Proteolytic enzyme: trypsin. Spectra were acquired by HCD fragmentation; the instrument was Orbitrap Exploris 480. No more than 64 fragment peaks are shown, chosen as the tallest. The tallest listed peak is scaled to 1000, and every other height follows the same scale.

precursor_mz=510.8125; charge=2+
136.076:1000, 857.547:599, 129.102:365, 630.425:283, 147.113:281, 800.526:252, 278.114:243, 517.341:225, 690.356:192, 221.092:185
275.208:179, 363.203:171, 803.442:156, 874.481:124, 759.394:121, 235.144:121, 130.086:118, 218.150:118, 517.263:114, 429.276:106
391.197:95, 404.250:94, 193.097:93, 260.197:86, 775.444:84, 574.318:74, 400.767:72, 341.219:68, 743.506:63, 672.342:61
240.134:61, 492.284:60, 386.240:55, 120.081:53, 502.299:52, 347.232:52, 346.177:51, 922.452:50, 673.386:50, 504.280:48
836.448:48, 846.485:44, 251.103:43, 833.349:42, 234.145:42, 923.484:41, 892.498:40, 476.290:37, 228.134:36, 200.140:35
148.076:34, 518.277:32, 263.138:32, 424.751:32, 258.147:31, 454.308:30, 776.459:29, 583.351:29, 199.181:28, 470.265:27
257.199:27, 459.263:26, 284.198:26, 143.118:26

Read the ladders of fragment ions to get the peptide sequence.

The precursor appears at m/z 510.8125 with charge 2+; its neutral mass is 1019.610 Da.

y series read C-terminus first; origin at water plus a proton (19.018):
y1 147.113: +128.095 = K
y2 275.208: +128.095 = K
y3 404.250: +129.042 = E
y4 517.341: +113.091 = L/I
y5 630.425: +113.084 = L/I
y6 743.506: +113.081 = L/I
y7 800.526: +57.020 = G
y8 857.547: +57.021 = G
Final y -> MH+: 163.07 = Y

Reading the b ions from the N-terminus, with a proton (1.007) as the start:
b2 221.092: +220.085 = a gap that could be G + Y
b3 278.114: +57.022 = G
b4 391.197: +113.083 = L/I
b5 504.280: +113.083 = L/I

Match: YGGLIIEKK, calculated mass 1019.602 Da. Telling L from I takes more than these masses.

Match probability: 0.90
Identified fragments:
- y1-18, 129.102
- y1-17, 130.086
- Y immonium, 136.076
- y1, 147.113
- a2, 193.097
- b2, 221.092
- internal GGL, 228.134
- internal EK-18, 240.134
- y2-18, 257.199
- internal EK, 258.147
- y2, 275.208
- b3, 278.114
- internal GLI, 284.198
- internal GGLI, 341.219
- a4, 363.203
- y3-18, 386.240
- b4, 391.197
- y7^2+, 400.767
- y3, 404.250
- y8^2+, 429.276
- a5, 476.290
- precursor-17^2+, 502.299
- b5, 504.280
- y4, 517.341
- y5, 630.425
- y6, 743.506
- y7, 800.526
- y8, 857.547
Probable second peptide in the scan: VSYVIEQGK [z=2] - y5 574.318, y6 673.386, y7 836.448, y8 923.484